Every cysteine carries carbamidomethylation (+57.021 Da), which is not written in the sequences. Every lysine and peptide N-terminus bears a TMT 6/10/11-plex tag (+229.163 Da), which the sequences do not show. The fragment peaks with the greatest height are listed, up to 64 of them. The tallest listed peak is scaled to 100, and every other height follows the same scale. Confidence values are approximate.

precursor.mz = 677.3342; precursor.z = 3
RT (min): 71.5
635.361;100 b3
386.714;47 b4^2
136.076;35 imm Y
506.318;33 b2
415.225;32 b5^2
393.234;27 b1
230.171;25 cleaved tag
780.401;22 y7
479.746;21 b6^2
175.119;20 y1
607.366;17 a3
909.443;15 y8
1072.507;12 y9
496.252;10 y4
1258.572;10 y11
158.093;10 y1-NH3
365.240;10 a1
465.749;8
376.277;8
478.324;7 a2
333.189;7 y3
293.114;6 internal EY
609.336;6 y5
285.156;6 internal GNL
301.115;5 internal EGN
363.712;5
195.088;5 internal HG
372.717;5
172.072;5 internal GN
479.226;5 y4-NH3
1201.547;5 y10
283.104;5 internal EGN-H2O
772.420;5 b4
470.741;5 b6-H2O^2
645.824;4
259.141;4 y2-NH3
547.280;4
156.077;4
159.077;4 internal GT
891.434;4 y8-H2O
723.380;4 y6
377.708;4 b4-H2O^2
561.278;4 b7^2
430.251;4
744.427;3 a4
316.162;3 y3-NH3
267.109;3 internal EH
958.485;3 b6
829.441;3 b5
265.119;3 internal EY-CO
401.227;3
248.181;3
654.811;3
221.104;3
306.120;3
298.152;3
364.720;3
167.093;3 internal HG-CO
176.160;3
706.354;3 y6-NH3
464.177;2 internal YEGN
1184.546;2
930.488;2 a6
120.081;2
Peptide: YLEHGEYEGNLYGTR (prob. 99%)
Elemental formula: C88[13C]4H133N22[15N]O29
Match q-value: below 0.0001
From protein: MAGUK p55 subfamily member 2 (Mpp2, Q9WV34)
Protein positions: 416-430
Species: Mus musculus

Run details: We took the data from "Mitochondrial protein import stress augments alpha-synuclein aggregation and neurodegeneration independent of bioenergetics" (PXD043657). The biological material was derived from Mus musculus. Mouse model of Parkinson disease expressing A53T alpha-synuclein was compared with the same model carrying a mild mitochondrial protein import clogger (Ant1 mutant). Detergent-insoluble fractions of spinal cord were analysed by TMT proteomics to find co-aggregating mitochondrial proteins. Recorded for this sample: material: spinal cord, Triton X-100 insoluble fraction; extract: 0.5% Triton X-100 insoluble fraction. Digested with trypsin. Mass spectrometer: Orbitrap Fusion Lumos.